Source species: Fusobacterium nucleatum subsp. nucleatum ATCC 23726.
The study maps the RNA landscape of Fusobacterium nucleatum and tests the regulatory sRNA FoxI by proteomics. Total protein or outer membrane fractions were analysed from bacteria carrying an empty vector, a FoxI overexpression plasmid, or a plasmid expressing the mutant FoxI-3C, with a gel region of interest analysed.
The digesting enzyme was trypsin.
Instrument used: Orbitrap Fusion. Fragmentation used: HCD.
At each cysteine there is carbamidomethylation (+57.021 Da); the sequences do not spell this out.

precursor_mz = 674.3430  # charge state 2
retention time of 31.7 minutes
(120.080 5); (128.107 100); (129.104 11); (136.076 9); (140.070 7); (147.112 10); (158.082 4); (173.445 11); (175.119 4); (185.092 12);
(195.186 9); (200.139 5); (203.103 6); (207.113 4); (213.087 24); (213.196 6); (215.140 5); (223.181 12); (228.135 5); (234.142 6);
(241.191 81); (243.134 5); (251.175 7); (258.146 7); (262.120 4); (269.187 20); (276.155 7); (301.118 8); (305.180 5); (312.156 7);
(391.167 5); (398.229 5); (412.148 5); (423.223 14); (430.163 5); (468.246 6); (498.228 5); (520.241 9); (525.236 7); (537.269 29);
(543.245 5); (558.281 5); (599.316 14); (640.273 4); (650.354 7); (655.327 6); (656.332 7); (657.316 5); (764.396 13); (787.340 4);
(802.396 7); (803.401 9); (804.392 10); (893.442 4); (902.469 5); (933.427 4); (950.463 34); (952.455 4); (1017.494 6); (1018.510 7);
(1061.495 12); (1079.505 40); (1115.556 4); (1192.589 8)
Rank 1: (+42.01)-LLEGENINFEK (favoured, 80%)
Measured neutral mass: 1346.671 Da
Peak assignments:
mz,ion
147.112,y1
276.155,y2
423.223,y3
537.269,y4
650.354,y5
764.396,y6
893.442,y7
950.463,y8
1079.505,y9
1192.589,y10
269.187,b2
398.229,b3
258.146,y2-H2O
520.241,y4-NH3
933.427,y8-NH3
1061.495,y9-H2O
251.175,b2-H2O
128.107,a1
241.191,a2
200.139,internal-NI-CO
215.140,internal-LE-CO
228.135,internal-NI
243.134,internal-LE
262.120,internal-NF
301.118,internal-GEN
120.080,imm. F